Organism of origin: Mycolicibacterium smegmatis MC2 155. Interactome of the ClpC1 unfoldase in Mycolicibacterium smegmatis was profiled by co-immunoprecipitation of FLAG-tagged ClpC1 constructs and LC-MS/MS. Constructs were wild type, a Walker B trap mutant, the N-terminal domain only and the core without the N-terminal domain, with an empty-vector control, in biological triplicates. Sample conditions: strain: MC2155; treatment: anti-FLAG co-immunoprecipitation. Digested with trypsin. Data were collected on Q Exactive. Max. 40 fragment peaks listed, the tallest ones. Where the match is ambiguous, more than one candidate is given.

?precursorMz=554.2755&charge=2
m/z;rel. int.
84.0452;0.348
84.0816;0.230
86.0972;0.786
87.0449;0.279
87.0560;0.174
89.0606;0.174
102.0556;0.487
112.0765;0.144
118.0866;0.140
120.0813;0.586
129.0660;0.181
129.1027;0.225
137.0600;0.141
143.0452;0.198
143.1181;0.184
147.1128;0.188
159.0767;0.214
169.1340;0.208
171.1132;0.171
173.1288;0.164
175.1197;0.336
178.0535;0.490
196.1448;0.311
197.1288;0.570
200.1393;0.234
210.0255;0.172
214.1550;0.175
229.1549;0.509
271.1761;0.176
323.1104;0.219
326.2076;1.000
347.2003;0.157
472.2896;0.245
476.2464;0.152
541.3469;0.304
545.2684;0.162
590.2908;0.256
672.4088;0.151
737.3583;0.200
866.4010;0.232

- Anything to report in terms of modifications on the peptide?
  No modifications to list.

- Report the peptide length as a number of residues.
  9 residues.

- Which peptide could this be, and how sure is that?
  QIEFNETAR
Estimated probability: 99%

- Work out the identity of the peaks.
  86.0972,imm. L/I
120.0813,imm. F
102.0556,imm. E
84.0452,imm. E-H2O
175.1197,y1
590.2908,y5
866.4010,y7
737.3583,y6
214.1550,a2
87.0560,imm. N
545.2684,p-H2O^2
347.2003,y3
476.2464,y4

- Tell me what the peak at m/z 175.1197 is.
  It is y1 at m/z 175.1197: the last residue (R), charge 1+.

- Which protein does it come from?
  Chaperonin GroEL 1 (groEL1, A0QSS4), residues 4 to 12.

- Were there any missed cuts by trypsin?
  It has none.

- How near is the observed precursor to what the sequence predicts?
  m/z calculated: 554.2751. Resulting error: +0.7 ppm.